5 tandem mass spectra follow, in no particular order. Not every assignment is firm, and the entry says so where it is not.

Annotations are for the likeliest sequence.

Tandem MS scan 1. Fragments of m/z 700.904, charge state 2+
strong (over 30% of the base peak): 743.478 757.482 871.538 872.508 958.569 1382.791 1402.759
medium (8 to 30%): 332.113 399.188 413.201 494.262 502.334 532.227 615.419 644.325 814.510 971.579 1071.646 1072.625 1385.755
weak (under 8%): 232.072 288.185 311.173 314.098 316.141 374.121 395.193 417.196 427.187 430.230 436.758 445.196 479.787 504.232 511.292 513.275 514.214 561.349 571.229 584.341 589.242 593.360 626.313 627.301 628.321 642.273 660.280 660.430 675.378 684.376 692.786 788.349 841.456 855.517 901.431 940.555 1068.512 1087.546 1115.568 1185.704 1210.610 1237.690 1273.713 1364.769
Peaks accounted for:
* 660.43 = y5
* 757.48 = y6
* 872.51 = y7
* 436.76 = y7++
* 971.58 = y8
* 1072.63 = y9
* 1185.70 = y10
* 593.36 = y10++
* 430.23 = b4
* 644.33 = b6
* 311.17 = b3-H2O
* 413.20 = b4-NH3
* 511.29 = b5-H2O
* 626.31 = b6-H2O
* 627.30 = b6-NH3
Candidate: QSLTVDPVVKTK[hydroxyisobutyryl] (fair); alternatively QSLTVDPVVK[hydroxyisobutyryl]TK (speculative)

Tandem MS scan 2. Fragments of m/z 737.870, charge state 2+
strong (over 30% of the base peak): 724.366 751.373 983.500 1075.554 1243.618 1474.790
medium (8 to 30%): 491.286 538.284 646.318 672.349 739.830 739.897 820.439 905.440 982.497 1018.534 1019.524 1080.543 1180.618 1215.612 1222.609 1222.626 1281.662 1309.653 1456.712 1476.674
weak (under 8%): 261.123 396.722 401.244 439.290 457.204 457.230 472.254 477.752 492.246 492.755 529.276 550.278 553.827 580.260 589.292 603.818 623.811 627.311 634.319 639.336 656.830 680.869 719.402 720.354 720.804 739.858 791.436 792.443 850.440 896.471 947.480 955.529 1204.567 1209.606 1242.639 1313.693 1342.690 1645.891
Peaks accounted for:
* 457.20 = y4
* 627.31 = y6
* 724.37 = y7
* 751.37 = b6
* 905.44 = b8
* 1018.53 = b9
* 1075.55 = b10
* 538.28 = b10++
* 1222.63 = b11
* 1309.65 = b12
* 589.29 = y10-H2O++
* 529.28 = b10-H2O++
* 646.32 = b12-H2O++
* 1281.66 = a12
* 472.25 = PGLGF internal
Candidate: AAHK[hydroxyisobutyryl]QEPGLGFSF (good)

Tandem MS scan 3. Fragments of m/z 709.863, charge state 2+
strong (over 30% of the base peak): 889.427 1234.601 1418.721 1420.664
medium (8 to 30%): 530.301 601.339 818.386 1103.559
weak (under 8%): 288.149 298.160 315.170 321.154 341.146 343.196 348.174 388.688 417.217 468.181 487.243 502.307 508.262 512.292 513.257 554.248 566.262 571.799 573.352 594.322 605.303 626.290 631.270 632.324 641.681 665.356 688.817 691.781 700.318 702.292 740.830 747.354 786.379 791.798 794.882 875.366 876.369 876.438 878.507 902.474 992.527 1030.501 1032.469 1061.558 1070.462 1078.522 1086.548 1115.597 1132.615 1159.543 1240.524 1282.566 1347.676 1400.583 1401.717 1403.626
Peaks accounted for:
* 632.32 = y6
* 747.35 = y7
* 818.39 = y8
* 889.43 = y9
* 1103.56 = y10
* 1234.60 = y11
* 1347.68 = y12
* 530.30 = b4
* 601.34 = b5
* 508.26 = b9++
* 1086.55 = b10
* 315.17 = y3-H2O
* 298.16 = b3-H2O
* 512.29 = b4-H2O
* 502.31 = a4
* 1418.72 = p
* 417.22 = MK[hydroxyisobutyryl]A internal
Candidate: AIMK[hydroxyisobutyryl]AADEVAEGK (good)

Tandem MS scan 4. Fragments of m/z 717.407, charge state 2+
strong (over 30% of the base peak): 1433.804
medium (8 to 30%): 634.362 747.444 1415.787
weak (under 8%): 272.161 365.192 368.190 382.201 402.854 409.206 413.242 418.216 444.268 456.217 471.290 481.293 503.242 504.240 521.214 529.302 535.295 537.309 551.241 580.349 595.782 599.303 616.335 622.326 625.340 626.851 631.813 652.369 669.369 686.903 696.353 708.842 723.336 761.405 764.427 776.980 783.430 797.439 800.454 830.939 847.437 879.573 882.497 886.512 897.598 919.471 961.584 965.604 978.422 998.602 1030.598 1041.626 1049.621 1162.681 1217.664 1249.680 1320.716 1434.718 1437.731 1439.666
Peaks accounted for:
* 365.19 = y3
* 535.30 = y5
* 634.36 = y6
* 747.44 = y7
* 961.58 = y8
* 481.29 = y8++
* 1249.68 = y11
* 625.34 = y11++
* 1320.72 = y12
* 272.16 = b3
* 800.45 = b7
* 998.60 = b9
* 418.22 = y4-H2O
* 1030.60 = y9-H2O
* 616.34 = y11-H2O++
* 368.19 = b4-H2O
* 456.22 = b5-NH3
* 669.37 = b6-H2O
* 783.43 = b7-NH3
* 882.50 = b8-NH3
* 1433.80 = p
* 529.30 = NSK[hydroxyisobutyryl]I internal
Candidate: IASNSK[hydroxyisobutyryl]IVVAM[Oxidation]AK (good)

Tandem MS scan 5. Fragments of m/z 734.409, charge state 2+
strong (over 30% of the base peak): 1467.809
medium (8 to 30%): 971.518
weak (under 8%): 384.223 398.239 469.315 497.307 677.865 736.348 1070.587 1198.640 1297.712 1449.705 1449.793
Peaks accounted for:
* 971.52 = y7
* 1070.59 = y8
* 1198.64 = y9
* 1297.71 = y10
* 677.87 = y11++
* 398.24 = b4
* 497.31 = b5
* 469.32 = a5
* 1467.81 = p
* 384.22 = GVQV internal
Candidate: IGVQVPQEK[hydroxyisobutyryl]VER (tentative)

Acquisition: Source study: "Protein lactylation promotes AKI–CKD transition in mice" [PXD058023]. The biological source of the sample is Mus musculus. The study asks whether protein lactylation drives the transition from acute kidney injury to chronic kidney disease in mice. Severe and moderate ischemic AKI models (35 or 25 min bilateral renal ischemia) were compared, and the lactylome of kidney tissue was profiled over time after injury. The peptides result from digestion with trypsin. Source instrument: timsTOF Pro. Where isotope peaks gave a fragment's charge, it was converted to its singly charged m/z.